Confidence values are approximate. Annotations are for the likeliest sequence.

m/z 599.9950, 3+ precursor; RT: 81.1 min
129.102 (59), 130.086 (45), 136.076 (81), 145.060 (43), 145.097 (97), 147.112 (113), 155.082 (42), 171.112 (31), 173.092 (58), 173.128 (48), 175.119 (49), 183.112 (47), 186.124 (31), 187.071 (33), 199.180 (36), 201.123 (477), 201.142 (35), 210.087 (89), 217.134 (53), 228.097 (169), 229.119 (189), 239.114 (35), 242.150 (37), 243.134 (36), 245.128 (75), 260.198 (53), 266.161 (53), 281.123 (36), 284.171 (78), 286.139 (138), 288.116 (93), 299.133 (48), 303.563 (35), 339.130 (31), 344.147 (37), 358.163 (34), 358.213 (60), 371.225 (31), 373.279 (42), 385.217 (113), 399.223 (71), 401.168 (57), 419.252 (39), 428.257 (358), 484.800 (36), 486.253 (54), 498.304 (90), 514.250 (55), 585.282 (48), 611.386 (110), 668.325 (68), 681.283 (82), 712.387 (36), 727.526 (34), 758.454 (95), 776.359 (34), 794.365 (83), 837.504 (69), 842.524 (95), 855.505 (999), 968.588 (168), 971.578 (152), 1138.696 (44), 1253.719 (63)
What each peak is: y1+ +K at 147.112, y2+ +H at 284.171, y3+ +T at 385.217, y4+ +L at 498.304, y5+ +L at 611.386, y6+ +F at 758.454, y7+ +P at 855.505, y7++ at 428.257, y8+ +L at 968.588, y8++ at 484.800, y10+ +GL at 1138.696, y11+ +D at 1253.719, b2+ +GS at 145.060, y1-H2O+ at 129.102, y1-NH3+ at 130.086, y2-H2O+ at 266.161, y7-H2O+ at 837.504, y7-H2O++ at 419.252, b3-H2O+ at 228.097, b4-H2O+ at 299.133, internal-TA-CO at 145.097, internal-TA-H2O at 155.082, internal-GL at 171.112, internal-TA at 173.092, internal-AD at 187.071, internal-DL-CO at 201.123, internal-PF-CO at 217.134, internal-DL at 229.119, internal-TH at 239.114, internal-PF at 245.128, internal-LDG at 286.139, internal-TAD at 288.116, internal-DLD at 344.147, internal-LPF at 358.213, internal-LDGL at 399.223, internal-DLDG at 401.168
Sequence: GSTADLDGLLPFLLTHK - secure
Modified residues: none | Calculated monoisotopic mass: 1796.9672 Da | Explained intensity: 74% | Backbone bonds with an ion: 11 of 16 | Stretches of unproven order: G1-S2, T3-L6, G8-L9

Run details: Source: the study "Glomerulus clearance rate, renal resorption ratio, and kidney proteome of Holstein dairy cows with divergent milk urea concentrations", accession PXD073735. The sample was taken from Bos taurus. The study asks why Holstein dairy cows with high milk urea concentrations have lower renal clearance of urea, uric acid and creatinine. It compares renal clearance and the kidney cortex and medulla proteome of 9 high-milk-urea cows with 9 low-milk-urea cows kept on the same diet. Recorded for this sample: strain: German Holstein; material: kidney cortex and medulla; medium: total mixed ration, 15% crude protein. Digestion protease: trypsin. Source instrument: Q Exactive HF.